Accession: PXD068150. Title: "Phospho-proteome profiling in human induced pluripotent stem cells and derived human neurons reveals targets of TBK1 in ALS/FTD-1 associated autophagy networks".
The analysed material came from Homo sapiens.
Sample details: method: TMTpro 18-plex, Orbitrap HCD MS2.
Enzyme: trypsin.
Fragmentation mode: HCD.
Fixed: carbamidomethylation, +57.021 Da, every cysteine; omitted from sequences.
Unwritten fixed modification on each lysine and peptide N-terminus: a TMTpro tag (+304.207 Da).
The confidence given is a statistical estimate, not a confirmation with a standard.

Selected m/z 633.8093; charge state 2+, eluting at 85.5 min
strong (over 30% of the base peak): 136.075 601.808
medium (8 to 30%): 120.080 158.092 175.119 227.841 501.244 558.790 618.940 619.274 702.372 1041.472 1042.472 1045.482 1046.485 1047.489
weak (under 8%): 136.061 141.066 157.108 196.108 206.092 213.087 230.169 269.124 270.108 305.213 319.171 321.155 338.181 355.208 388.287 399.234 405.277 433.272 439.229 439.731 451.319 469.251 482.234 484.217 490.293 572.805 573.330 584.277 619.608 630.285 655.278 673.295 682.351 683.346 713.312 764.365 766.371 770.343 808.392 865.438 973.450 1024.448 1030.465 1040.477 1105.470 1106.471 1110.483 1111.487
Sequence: QGM(ox)EYYR
Confidence in the match: 99%
PTMs: oxidation on M3; Molecular formula: C49[13C]7H84N12[15N]2O17S; Theoretical neutral mass: 1265.6035 Da; Matched intensity: 45%; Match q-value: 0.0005; Protein match: Acylamino-acid-releasing enzyme (APEH, P13798); Protein positions: 682-688; Order taken from the database: none
Assignments:
601.808: precursor-CH4SO^2
136.075: imm. Y
175.119: y1
158.092: y1-NH3
501.244: y3
702.372: b4-CH4SO
766.371: b4
305.213: whole tag
321.155: y2-NH3
630.285: y4
490.293: b2
770.343: y6-CH4SO
338.181: y2
865.438: b5-CH4SO
433.272: b1
405.277: a1
573.330: b3-CH4SO
484.217: y3-NH3
157.108: y1-H2O